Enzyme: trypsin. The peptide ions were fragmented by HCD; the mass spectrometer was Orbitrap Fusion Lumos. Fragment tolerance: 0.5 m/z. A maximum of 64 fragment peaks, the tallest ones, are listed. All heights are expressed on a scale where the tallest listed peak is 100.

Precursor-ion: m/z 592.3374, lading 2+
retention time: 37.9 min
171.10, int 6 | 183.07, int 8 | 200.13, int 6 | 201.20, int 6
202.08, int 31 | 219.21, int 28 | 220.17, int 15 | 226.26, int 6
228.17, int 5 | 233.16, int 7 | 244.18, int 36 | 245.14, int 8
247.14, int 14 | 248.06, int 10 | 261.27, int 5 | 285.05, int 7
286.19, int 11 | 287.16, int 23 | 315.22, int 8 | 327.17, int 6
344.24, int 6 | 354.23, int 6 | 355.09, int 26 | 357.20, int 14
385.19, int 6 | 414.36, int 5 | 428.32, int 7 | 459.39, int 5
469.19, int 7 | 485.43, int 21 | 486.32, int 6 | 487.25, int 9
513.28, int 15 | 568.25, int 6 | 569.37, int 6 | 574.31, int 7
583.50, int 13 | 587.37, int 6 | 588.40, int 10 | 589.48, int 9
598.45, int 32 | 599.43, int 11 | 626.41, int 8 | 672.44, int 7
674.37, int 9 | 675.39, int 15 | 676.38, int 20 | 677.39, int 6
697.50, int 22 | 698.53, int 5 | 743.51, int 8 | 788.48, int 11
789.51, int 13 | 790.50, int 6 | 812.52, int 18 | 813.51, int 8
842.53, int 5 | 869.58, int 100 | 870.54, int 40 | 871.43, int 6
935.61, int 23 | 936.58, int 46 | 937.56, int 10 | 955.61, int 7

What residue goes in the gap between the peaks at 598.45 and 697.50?
The observed gap, 99.05, agrees with the residue mass of valine (V), 99.07.

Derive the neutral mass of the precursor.
With 1.00728 as the proton mass, (m/z − 1.00728) × 2 = 1182.660 Da.

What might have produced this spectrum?
SGGLGDVLGALPK
Confidence: very high, 99%

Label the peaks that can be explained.
- 202.08: b3
- 226.26: y2-H2O
- 244.18: y2
- 287.16: a4
- 315.22: b4
- 344.24: a5
- 354.23: b5-H2O
- 357.20: y3
- 428.32: y4
- 469.19: b6-H2O
- 485.43: y5
- 486.32: y5 13C
- 487.25: b6
- 568.25: b7-H2O
- 583.50: parent-H2O++
- 598.45: y6
- 599.43: y6 13C
- 697.50: y7
- 698.53: y7 13C
- 812.52: y8
- 813.51: y8 13C
- 869.58: y9
- 870.54: y9 13C

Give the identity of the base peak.
m/z 869.58: y9, the last 9 residues (GDVLGALPK), charge 1+.

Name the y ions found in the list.
y2, y3, y4, y5, y6, y7, y8 and y9.

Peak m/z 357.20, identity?
What appears at m/z 357.20 is y3, namely the last 3 residues (LPK), charge 1+.

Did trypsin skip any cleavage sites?
None were missed.